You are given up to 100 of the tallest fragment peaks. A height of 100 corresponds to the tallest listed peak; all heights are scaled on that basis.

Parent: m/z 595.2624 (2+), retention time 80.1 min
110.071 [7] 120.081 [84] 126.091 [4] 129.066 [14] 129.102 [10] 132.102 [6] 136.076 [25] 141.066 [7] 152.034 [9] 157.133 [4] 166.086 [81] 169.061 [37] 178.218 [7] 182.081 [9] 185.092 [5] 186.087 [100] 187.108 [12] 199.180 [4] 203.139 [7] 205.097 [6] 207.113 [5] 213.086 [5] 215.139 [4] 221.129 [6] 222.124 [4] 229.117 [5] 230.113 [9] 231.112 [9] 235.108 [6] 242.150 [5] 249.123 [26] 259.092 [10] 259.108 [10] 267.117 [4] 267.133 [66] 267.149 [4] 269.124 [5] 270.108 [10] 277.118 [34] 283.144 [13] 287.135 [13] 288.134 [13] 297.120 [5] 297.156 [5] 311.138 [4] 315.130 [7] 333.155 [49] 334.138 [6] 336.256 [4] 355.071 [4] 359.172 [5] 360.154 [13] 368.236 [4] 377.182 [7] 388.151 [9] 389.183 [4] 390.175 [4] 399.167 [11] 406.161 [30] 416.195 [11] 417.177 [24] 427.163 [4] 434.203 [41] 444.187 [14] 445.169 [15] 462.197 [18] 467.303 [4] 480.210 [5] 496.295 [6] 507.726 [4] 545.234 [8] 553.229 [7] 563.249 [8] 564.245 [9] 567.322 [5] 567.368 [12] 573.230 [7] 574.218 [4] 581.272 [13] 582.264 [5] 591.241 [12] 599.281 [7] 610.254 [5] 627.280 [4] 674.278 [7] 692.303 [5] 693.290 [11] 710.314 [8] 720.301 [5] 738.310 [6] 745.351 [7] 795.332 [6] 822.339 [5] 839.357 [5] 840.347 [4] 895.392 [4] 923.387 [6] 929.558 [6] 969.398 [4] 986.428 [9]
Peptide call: GQFEEFGQTF [very high, 99%]
Calculated monoisotopic mass: 1188.5088 Da
Precursor mass error: +1.3 ppm
Explained intensity: 64%
Bond coverage: 8 of 9
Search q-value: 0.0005
Stretches of unproven order: G1-Q2
Fragment ions:
b2 186.087
imm(F) 120.081
y1 166.086
y2 267.133
b3 333.155
y4-H2O 434.203
b2-NH3 169.061
FE internal 277.118
FEE internal 406.161
y2-H2O 249.123
b4 462.197
b4-NH3 445.169
b4-H2O 444.187
GQT internal 287.135
y5-H2O 581.272
b5 591.241
EE internal 259.092
FE-H2O internal 259.108
FEE-H2O internal 388.151
QT internal 230.113
y8-H2O 986.428
y6-H2O 710.314
a5 563.249
b5-H2O 573.230
FEEF internal 553.229
y3-H2O 377.182
y5 599.281
b7 795.332
b6 738.310
FG internal 205.097
b8 923.387
EFG internal 334.138
b6-H2O 720.301
GQT-H2O internal 269.124
y7-H2O 839.357
y7-NH3 840.347
a8 895.392
b5-NH3 574.218

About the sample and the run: The biological source of the sample is Homo sapiens. The sample: extract: HLA-I bound peptides (immunoprecipitation). No digest: the peptides were measured without adding a protease. Mass spectrometer Orbitrap Fusion Lumos, fragmentation HCD.